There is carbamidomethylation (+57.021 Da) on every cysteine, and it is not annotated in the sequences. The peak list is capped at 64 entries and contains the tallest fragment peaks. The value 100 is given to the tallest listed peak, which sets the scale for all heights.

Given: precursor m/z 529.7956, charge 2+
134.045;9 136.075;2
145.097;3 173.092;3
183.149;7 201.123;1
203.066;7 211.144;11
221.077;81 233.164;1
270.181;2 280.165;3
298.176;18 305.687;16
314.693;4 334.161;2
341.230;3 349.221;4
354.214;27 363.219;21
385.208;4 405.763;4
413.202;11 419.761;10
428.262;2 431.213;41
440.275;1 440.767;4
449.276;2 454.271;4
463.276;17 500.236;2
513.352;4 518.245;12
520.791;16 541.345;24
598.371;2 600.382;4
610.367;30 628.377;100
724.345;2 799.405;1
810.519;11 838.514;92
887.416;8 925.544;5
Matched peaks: {"628.377": "b6+", "838.514": "b8+", "221.077": "y2+", "431.213": "y4+", "610.367": "b6-H2O+", "354.214": "b7-H2O++", "541.345": "b5+", "363.219": "b7++", "298.176": "internal ISP", "463.276": "b9++", "520.791": "p-H2O++", "305.687": "b6-H2O++", "518.245": "y5+", "211.144": "internal PL", "413.202": "y4-H2O+", "810.519": "a8+", "419.761": "b8++", "134.045": "y1+", "183.149": "internal PL-CO", "203.066": "y2-H2O+", "925.544": "b9+", "314.693": "b6++", "513.352": "a5+", "454.271": "b9-H2O++", "600.382": "a6+", "385.208": "internal SISP", "280.165": "internal ISP-H2O", "341.230": "b3+", "500.236": "y5-H2O+", "334.161": "y3+", "428.262": "b4+", "201.123": "internal LS"}
Candidates:
- RALSISPLSD - very strong
Mods: none
Calculated monoisotopic mass: 1057.5768 Da
Mass error: -0.1 ppm
Matched intensity: 94%
Bond coverage: 7 of 9
Observed mass: 1057.577 Da
Order not shown by the fragments: R1-L3

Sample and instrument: Sample details: run type: standard. MS2 fragmentation method: HCD. Source: synthetic peptides.